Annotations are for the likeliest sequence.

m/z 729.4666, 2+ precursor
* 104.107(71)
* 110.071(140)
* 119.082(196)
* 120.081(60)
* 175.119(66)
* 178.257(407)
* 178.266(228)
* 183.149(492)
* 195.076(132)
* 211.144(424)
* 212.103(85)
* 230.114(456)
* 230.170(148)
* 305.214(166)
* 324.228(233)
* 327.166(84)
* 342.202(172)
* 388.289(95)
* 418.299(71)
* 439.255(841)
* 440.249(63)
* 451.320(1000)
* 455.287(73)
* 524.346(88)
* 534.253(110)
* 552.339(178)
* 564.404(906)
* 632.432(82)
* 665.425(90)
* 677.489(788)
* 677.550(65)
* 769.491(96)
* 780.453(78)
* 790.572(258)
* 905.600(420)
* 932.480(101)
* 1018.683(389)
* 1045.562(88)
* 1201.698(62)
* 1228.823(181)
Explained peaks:
* 183.149 = int(PI-CO)
* 211.144 = int(PI)
* 212.103 = b2-H2O
* 230.114 = b2
* 305.214 = cleaved tag
* 327.166 = b3
* 342.202 = int(IVE)
* 439.255 = int(PIVE)
* 440.249 = b4
* 451.320 = y1
* 455.287 = int(IVEI)
* 552.339 = int(PIVEI)
* 564.404 = y2
* 665.425 = int(PIVEIL)
* 677.489 = y3
* 790.572 = y4
* 1018.683 = y6
* 1228.823 = y8
Call: TQPIVEILLK(tmtpro) 99%
Modifications: a TMTpro tag on K10; Matched intensity: 69%; Backbone bonds with an ion: 7 of 9; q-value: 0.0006; Protein: Calcium-binding protein 39-like (Cab39l, Q9DB16); Protein's organism: Mus musculus; Precursor neutral mass: 1456.919 Da

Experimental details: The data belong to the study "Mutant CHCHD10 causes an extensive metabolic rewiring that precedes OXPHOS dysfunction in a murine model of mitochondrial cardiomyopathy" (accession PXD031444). Source organism: Mus musculus. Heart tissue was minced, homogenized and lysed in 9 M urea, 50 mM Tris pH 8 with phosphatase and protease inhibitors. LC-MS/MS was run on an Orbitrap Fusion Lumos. Sample details: material: heart. The enzyme used for digestion was trypsin. The instrument in this experiment was Orbitrap Fusion Lumos; ions were fragmented by HCD.